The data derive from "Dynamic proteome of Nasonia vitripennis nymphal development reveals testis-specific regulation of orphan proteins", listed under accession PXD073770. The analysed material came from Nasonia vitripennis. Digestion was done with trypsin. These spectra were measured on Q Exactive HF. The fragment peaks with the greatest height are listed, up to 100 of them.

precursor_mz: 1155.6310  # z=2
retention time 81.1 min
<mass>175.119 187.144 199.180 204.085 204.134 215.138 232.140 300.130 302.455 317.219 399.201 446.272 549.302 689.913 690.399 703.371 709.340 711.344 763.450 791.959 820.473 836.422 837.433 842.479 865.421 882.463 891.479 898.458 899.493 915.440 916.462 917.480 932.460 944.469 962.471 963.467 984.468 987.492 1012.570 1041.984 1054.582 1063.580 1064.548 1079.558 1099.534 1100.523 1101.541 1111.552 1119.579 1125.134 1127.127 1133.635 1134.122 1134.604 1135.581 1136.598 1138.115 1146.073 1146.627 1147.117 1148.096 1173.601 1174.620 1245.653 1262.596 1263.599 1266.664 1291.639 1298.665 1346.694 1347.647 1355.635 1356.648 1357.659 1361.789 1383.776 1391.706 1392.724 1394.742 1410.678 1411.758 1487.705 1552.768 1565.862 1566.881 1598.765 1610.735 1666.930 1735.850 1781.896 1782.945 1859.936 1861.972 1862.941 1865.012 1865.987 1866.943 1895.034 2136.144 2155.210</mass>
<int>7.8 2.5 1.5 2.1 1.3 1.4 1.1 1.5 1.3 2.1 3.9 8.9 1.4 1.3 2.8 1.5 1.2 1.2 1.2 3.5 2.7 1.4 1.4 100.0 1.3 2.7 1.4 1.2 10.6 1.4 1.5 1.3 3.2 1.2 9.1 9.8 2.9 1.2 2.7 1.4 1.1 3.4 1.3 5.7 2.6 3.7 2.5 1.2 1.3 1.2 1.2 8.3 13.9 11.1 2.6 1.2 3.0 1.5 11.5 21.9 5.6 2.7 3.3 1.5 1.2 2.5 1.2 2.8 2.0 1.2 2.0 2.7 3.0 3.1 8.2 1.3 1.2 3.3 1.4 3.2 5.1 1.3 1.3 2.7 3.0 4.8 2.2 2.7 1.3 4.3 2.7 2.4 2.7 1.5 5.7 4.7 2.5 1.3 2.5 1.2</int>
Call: GQNVLDTGFPIRIPVGAETLGR
Estimated probability: 0.99
Modifications: none; Molecular formula: C102H168N30O31; Monoisotopic mass: 2309.2492 Da; Explained intensity: 54%; Bond coverage: 13 of 21; Source protein: ATP synthase subunit beta (A0A7M6UFJ1); Protein positions: 113-134; Observed mass: 2309.247 Da; Order not fixed by the main ion series: Q2-N3, L5-D6, P10-R12, P14-V15, G16-E18, T19-L20
Fragment annotation:
- y1, 175.119
- y2, 232.140
- y4, 446.272
- y7, 703.371
- y9, 899.493
- y10, 1012.570
- y13++, 689.913
- y14++, 763.450
- y15++, 791.959
- y16++, 842.479
- y21++, 1127.127
- b3, 300.130
- b4, 399.201
- b9, 932.460
- b12, 1298.665
- b13, 1411.758
- b18, 1865.012
- b21, 2136.144
- y9-NH3, 882.463
- y13-NH3, 1361.789
- y15-NH3, 1565.862
- y16-NH3, 1666.930
- y17-NH3++, 891.479
- y18-NH3, 1895.034
- y20-NH3++, 1054.582
- b7-NH3, 711.344
- b13-NH3, 1394.742
- a13, 1383.776
- p-H2O++, 1146.627
- p-NH3++, 1147.117
- int(TL-CO), 187.144
- int(TL), 215.138